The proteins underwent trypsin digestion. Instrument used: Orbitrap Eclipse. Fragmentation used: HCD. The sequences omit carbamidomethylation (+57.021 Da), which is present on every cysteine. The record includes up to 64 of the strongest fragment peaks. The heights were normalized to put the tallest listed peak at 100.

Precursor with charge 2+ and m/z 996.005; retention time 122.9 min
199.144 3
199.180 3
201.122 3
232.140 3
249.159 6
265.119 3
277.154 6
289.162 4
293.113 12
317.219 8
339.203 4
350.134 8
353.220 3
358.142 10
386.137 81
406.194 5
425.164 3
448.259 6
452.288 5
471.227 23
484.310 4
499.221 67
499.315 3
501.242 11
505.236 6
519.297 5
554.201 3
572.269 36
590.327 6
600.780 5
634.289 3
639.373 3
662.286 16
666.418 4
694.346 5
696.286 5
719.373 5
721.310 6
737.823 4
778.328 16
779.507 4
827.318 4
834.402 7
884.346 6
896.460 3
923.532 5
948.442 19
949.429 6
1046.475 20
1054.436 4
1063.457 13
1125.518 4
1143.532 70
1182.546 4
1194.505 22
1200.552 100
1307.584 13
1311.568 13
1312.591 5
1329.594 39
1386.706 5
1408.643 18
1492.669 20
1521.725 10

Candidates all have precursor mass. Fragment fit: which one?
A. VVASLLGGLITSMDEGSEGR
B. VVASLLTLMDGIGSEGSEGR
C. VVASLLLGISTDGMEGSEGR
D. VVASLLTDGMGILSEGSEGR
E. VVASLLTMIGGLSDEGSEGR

Answer: B (VVASLLTLMDGIGSEGSEGR).

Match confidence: 0.99
Peak annotations: 1194.51 (y(12)); 948.44 (y(10)); 1408.64 (y(14)); 778.33 (y(8)); 1307.58 (y(13)); 1063.46 (y(11)); 1521.73 (y(15)); 721.31 (y(7)); 505.24 (y(5)); 452.29 (b(5)-H2O); 339.20 (b(4)-H2O); 779.51 (b(8)-H2O); 666.42 (b(7)-H2O); 232.14 (y(2)); 634.29 (y(6)); 199.14 (b(2))